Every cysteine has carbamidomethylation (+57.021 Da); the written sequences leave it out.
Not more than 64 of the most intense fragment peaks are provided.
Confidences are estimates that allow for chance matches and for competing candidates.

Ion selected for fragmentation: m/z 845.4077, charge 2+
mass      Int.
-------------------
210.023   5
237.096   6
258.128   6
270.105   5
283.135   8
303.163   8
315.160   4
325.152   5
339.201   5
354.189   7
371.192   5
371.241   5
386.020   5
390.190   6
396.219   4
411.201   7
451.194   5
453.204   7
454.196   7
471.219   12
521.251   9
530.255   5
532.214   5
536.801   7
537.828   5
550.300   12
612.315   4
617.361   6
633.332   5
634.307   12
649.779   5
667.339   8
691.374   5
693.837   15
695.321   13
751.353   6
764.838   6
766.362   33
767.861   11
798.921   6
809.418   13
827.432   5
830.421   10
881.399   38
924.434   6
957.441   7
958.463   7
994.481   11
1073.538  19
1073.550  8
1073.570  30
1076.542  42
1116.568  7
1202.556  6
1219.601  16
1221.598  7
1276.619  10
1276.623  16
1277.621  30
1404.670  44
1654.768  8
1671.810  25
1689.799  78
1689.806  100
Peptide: GVEQGPQIDSEQFQK
Estimated probability: 0.99
Modifications: none; Formula: C72H112N20O27; Precursor mass error: +0.2 ppm; Bonds covered: 7 of 14; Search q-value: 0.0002; Residues whose order the peaks leave open: G1-E3, P6-Q7, S10-E11, Q12-K15
Fragment assignments: 339.201: int(PQI), 411.201: int(QGPQ), 453.204: b5-H2O, 454.196: b5-NH3, 471.219: b5, 550.300: y4, 693.837: y12-H2O²⁺, 766.362: y6, 809.418: b8, 881.399: y7, 924.434: b9, 994.481: y8, 1202.556: y10-NH3, 1219.601: y10, 1276.619: y11, 1404.670: y12, 1689.806: prec

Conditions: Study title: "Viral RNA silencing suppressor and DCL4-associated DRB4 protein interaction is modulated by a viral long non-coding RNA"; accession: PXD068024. Sample organism: Nicotiana benthamiana. The study searches for host protein partners of the beet necrotic yellow vein virus silencing suppressor p14 in Nicotiana benthamiana leaves. Partners were captured by anti-Flag immunoprecipitation of transiently expressed Flag-p14 (against untagged p14) and by TurboID proximity labelling of TurboID-EYFP-p14 (against TurboID-EYFP), three biological replicates per construct, followed by LC-MS/MS. Recorded for this sample: material: leaf; treatment: TurboID-EYFP-p14 (bait); extract: streptavidin enrichment of biotinylated proteins; dose: 200 µM biotin; time: 40 h post-infiltration plus 6 h biotin; method: timsTOF Pro 2, DDA. Proteolytic enzyme: trypsin.